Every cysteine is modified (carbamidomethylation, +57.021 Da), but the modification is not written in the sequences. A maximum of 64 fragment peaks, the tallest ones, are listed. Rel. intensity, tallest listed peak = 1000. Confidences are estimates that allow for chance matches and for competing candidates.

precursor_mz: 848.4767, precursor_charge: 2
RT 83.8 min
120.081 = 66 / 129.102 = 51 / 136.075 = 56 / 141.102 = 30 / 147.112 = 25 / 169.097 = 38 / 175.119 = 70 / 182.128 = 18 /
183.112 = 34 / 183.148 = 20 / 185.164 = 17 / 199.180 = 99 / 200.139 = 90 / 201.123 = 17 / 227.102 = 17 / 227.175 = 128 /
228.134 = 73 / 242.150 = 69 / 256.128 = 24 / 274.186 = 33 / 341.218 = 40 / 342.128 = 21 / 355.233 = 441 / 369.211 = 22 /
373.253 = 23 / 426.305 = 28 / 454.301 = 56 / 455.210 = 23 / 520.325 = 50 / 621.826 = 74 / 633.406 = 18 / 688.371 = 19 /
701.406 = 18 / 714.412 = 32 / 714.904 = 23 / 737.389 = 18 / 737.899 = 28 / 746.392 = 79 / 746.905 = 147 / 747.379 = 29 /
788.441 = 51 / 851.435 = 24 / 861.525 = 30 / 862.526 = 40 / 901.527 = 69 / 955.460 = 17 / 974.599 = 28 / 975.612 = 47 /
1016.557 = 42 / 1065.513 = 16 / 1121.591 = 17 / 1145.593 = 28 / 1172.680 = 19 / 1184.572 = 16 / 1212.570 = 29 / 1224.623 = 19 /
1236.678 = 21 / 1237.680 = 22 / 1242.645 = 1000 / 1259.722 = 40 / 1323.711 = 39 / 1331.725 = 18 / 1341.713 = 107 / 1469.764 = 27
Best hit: ILQVPEDLSWNIIR - 0.99
Mods: none | Elemental formula: C78H126N20O22 | Calculated mass: 1694.9356 Da | Mass error: +1.9 ppm | Intensity explained: 68% | Bond coverage: 9 of 13 | Source protein: Pseudouridylate synthase 7 homolog (A0A7M7G4L4) | Position in protein: 624-637 | Measured neutral mass: 1694.939 Da
Fragment assignments:
| m/z | ion |
|---|---|
| 1242.65 | y10 |
| 355.23 | b3 |
| 227.18 | b2 |
| 1341.71 | y11 |
| 199.18 | a2 |
| 200.14 | QV-CO internal |
| 621.83 | y10^2 |
| 228.13 | QV internal |
| 175.12 | y1 |
| 901.53 | y7 |
| 242.15 | LQ internal |
| 454.30 | b4 |
| 788.44 | y6 |
| 1016.56 | y8 |
| 341.22 | LQV internal |
| 1323.71 | y11-H2O |
| 183.11 | LS-H2O internal |
| 1145.59 | y9 |
| 426.31 | a4 |
| 1469.76 | y12 |
| 455.21 | PEDL internal |
| 342.13 | PED internal |
| 701.41 | y5 |
| 227.10 | PE internal |
| 201.12 | LS internal |
Probable second peptide in the scan: RGFEVVYMTEPIDEYVVQQLK, 3+, precursor 848.44. Ions: y1 147.11, b6 688.37, b7 851.44, b10 1212.57, y11 1331.73

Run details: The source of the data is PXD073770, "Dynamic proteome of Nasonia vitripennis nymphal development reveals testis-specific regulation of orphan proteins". The sample was taken from Nasonia vitripennis. Digestion of the proteins employed trypsin. The mass spectrometer used for acquisition was Q Exactive HF.